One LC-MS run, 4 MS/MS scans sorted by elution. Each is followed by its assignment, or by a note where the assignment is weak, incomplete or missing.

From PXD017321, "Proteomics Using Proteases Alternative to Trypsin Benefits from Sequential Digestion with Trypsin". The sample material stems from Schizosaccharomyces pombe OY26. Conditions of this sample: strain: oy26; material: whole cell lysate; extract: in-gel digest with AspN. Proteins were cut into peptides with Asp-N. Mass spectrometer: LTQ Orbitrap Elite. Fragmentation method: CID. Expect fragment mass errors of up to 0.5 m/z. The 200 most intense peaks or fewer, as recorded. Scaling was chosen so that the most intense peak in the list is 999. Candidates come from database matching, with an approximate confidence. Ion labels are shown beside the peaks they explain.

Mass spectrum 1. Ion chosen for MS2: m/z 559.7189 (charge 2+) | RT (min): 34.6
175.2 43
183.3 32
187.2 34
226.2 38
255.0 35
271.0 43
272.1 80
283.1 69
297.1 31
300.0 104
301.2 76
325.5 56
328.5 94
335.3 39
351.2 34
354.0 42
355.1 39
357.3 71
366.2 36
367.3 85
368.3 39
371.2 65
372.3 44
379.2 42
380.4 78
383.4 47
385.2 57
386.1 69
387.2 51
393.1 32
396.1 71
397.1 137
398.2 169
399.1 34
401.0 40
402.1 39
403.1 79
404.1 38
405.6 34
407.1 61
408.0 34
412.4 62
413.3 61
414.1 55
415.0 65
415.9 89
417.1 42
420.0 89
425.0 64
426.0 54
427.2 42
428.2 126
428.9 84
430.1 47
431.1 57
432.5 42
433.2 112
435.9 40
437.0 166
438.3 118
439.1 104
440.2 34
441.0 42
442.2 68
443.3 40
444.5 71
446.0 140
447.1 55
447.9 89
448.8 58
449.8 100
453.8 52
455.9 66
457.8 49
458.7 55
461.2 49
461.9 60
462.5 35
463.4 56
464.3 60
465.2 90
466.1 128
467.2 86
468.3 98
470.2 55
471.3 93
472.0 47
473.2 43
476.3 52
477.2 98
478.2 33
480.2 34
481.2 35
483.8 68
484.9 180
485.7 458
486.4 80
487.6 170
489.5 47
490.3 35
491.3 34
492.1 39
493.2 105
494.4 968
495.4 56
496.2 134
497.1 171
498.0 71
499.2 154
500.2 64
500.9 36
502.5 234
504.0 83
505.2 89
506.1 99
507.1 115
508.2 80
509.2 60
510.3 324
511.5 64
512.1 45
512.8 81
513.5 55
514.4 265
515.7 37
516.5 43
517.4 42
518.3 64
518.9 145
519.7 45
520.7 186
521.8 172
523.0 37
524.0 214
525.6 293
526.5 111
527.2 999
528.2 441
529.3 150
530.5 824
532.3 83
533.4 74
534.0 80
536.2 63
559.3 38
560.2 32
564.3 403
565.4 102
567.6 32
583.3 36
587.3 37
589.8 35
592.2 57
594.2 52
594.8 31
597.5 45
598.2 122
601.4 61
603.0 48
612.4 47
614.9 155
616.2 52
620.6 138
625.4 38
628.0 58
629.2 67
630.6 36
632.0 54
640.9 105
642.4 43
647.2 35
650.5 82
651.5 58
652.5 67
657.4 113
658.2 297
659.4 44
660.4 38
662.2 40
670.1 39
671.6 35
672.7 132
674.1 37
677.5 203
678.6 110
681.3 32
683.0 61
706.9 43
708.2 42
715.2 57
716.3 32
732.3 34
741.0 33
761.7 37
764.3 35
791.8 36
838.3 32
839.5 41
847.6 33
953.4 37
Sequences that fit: unidentified

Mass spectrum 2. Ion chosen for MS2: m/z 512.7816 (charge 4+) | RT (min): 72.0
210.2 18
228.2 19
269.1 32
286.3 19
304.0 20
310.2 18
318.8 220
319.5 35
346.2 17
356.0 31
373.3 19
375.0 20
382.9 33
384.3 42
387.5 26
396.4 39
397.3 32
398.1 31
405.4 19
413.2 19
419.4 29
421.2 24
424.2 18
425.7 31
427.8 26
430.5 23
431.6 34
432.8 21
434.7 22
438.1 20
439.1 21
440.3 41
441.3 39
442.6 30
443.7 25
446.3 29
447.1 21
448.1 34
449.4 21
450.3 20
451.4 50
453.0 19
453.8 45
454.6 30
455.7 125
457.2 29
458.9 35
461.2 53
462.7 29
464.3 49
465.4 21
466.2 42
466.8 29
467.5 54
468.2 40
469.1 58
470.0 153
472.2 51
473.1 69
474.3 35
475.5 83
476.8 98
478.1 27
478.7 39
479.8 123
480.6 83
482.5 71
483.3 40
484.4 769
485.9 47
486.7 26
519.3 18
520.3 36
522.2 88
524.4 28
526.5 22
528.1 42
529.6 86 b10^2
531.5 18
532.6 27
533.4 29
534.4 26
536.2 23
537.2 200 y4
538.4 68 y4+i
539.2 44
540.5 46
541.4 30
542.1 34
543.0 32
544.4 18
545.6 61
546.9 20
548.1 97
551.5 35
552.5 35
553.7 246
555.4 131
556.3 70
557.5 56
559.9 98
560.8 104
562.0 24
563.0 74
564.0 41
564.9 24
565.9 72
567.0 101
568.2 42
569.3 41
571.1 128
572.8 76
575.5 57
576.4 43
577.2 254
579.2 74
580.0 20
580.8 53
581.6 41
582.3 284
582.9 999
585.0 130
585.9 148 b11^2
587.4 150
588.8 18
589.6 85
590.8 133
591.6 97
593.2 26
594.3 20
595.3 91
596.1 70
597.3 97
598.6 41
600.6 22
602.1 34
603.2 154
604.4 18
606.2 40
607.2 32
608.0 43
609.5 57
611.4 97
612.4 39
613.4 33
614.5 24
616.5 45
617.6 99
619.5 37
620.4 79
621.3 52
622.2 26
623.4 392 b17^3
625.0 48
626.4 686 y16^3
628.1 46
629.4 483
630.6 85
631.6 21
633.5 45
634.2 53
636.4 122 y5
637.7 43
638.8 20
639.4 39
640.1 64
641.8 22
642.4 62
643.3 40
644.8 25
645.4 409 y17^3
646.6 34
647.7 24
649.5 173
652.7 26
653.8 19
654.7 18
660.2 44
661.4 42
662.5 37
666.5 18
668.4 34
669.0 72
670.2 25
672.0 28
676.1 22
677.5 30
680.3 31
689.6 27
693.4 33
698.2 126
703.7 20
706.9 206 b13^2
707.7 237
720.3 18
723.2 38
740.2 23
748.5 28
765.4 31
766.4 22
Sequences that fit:
1. DGMSGRPVRTIIEVARKY [0.98]

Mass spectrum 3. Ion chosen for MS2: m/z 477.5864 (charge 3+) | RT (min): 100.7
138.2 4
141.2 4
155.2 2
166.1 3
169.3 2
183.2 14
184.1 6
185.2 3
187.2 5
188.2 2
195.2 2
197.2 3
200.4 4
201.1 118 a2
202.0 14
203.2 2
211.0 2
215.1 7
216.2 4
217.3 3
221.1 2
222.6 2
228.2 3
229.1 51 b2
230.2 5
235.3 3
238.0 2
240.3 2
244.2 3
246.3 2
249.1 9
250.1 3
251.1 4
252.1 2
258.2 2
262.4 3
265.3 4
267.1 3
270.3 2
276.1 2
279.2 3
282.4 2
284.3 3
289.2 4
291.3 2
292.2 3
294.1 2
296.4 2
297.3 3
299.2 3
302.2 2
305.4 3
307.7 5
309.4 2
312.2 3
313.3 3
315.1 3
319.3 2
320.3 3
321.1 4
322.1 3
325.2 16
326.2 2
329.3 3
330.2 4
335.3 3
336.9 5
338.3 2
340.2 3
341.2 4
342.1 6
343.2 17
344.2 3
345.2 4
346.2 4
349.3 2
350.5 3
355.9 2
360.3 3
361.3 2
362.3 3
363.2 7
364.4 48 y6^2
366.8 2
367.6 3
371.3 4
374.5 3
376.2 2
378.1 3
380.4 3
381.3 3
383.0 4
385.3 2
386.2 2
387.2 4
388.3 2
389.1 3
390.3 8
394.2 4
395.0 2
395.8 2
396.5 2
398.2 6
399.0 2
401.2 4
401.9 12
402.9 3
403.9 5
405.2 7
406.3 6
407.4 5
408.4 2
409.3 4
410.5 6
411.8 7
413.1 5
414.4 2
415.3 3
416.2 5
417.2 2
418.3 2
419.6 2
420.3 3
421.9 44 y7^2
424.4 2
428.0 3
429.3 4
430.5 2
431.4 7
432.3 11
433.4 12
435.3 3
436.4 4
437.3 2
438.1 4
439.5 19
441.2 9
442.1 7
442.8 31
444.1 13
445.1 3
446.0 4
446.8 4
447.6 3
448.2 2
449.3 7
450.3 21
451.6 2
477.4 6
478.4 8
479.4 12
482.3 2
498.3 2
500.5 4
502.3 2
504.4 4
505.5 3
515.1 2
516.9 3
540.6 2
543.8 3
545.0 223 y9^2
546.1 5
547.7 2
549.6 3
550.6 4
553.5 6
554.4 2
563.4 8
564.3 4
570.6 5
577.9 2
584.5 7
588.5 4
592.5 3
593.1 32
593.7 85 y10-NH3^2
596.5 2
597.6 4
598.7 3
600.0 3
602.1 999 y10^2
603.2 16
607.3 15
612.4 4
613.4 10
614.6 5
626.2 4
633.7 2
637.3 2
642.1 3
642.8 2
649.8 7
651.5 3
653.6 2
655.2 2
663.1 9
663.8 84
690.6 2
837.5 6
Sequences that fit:
1. DLNMDDIIRRVA [0.90]

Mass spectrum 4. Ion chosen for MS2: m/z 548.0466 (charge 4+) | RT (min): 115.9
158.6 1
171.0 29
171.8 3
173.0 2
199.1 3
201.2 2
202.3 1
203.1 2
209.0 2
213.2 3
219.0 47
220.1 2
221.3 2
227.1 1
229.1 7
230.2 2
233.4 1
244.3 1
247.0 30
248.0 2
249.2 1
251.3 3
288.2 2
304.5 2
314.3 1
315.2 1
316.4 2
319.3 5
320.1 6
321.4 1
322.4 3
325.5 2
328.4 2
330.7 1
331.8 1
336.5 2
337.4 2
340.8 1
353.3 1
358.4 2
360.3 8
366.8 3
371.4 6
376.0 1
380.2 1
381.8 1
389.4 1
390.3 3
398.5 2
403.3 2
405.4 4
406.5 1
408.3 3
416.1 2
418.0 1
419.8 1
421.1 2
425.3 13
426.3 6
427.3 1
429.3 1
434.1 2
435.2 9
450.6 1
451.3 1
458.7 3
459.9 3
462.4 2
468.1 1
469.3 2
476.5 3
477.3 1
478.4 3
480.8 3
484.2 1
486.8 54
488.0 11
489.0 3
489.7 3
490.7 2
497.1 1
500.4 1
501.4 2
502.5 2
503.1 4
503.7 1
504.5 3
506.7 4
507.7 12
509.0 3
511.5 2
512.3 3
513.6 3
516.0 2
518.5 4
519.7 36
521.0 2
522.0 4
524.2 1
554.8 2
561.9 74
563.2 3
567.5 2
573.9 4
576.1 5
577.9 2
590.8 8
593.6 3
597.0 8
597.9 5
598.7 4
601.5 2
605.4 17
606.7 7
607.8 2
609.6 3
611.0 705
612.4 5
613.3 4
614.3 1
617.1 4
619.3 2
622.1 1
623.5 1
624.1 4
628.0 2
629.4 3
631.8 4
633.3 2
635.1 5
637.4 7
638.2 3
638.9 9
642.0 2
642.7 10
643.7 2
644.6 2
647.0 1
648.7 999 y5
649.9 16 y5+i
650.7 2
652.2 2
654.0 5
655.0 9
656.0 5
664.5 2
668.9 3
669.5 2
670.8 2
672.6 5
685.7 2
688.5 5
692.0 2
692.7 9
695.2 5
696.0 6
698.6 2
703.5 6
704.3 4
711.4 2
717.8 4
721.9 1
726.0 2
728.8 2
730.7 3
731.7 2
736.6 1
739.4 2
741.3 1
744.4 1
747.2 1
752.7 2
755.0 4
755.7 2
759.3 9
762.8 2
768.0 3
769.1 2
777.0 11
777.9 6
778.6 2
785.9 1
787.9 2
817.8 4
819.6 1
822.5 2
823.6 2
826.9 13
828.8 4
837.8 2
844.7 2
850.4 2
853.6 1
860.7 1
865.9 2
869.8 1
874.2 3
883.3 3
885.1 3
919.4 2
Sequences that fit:
1. VIKRIESDGLISTEKPFC[Carbamidomethyl]P [0.25]